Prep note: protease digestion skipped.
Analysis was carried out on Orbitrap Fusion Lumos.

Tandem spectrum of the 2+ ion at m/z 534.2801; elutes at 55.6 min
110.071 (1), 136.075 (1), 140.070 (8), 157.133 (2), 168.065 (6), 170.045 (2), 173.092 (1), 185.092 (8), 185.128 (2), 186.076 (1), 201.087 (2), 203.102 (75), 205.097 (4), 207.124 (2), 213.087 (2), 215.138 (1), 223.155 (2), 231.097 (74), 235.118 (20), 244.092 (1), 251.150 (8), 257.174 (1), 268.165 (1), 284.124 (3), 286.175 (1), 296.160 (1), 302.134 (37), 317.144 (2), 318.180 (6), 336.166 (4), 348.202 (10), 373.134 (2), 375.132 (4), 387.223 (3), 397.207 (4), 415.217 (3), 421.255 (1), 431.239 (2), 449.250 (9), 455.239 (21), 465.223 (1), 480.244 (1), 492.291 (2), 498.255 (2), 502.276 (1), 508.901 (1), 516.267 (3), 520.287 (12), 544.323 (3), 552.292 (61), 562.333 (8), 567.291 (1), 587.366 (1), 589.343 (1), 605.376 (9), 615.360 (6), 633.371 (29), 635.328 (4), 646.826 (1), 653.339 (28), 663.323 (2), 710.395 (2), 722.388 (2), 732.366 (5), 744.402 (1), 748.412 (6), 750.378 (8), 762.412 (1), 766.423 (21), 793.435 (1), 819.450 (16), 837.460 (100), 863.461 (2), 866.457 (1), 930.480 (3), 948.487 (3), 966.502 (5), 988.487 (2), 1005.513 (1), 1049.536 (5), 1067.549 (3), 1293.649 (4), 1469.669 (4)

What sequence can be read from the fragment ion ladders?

Taking the precursor at m/z 534.2801 with its charge of 2+, we get a neutral mass of 1066.546 Da.

y series (read from the C-terminus; start 19.018, water plus a proton):
y1 205.097: +186.079 = W
y2 318.180: +113.083 = L/I
y3 455.239: +137.059 = H
y4 552.292: +97.053 = P
y5 653.339: +101.047 = T
y6 766.423: +113.084 = L/I
y7 837.460: +71.037 = A
y8 966.502: +129.042 = E
Step from the last y ion to MH+: 101.05 = T

b ladder, read from the N-terminal end, beginning with a proton (1.007):
b2 231.097: +230.090 = a gap that could be E + T, or M + V
b3 302.134: +71.037 = A
b4 415.217: +113.083 = L/I
b5 516.267: +101.050 = T
b7 750.378: +234.111 = a gap that could be A + Y, or F + S, or H + P
b8 863.461: +113.083 = L/I
From the last b ion to the whole peptide (MH+ - H2O): 186.08 = W

The sequence assigned to this spectrum is TEALTPHIW, and its computed mass is 1066.545 Da. These steps cannot tell L from I.

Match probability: 99%
Fragment ions: 110.071 [imm(H)], 157.133 [AL-CO internal], 173.092 [EA-CO internal], 185.128 [AL internal], 201.087 [EA internal], 203.102 [a2+], 205.097 [y1+], 207.124 [PH-CO internal], 213.087 [b2-H2O+], 215.138 [LT internal], 223.155 [HI-CO internal], 231.097 [b2+], 235.118 [PH internal], 251.150 [HI internal], 268.165 [ALT-H2O internal], 284.124 [b3-H2O+], 286.175 [ALT internal], 302.134 [b3+], 318.180 [y2+], 336.166 [TPH internal], 348.202 [PHI internal], 387.223 [a4+], 397.207 [b4-H2O+], 415.217 [b4+], 449.250 [LTPH internal], 455.239 [y3+], 498.255 [b5-H2O+], 516.267 [b5+], 552.292 [y4+], 635.328 [y5-H2O+], 653.339 [y5+], 732.366 [b7-H2O+], 748.412 [y6-H2O+], 750.378 [b7+], 766.423 [y6+], 819.450 [y7-H2O+], 837.460 [y7+], 863.461 [b8+], 948.487 [y8-H2O+], 966.502 [y8+], 1067.549 [precursor+]